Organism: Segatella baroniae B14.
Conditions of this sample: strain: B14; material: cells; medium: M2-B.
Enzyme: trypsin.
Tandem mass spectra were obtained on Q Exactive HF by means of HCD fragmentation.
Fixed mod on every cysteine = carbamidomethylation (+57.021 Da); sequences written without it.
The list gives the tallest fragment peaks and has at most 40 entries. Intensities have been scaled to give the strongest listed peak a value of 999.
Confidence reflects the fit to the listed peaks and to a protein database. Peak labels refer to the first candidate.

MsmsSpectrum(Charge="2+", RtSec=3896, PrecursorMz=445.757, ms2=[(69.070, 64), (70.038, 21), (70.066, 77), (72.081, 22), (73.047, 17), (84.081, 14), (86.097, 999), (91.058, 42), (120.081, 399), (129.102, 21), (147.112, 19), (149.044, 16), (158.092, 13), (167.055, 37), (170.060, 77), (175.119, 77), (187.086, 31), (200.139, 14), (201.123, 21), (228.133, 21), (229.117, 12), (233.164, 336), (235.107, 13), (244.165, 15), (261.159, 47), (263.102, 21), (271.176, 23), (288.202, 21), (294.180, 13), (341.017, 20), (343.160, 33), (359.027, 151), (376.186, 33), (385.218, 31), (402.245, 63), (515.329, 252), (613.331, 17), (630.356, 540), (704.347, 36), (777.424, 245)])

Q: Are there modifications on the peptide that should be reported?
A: No modification to report.

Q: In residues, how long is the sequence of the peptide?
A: Length: 7 residues.

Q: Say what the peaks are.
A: 175.12 y1; 288.20 y2; 402.25 y3; 515.33 y4; 630.36 y5; 777.42 y6; 261.16 b2; 376.19 b3; 158.09 y1-NH3; 271.18 y2-NH3; 385.22 y3-NH3; 613.33 y5-NH3; 233.16 a2; 200.14 internal IN-CO; 201.12 internal DI-CO; 228.13 internal IN; 229.12 internal DI; 235.11 internal FD-CO; 263.10 internal FD; 343.16 internal DIN; 86.10 imm(L/I); 120.08 imm(F)

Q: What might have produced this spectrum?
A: IFDINLR (prob. 99%)

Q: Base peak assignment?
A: m/z 86.097 is imm(L/I): the immonium ion of leucine or isoleucine.

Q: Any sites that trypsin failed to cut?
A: No, none.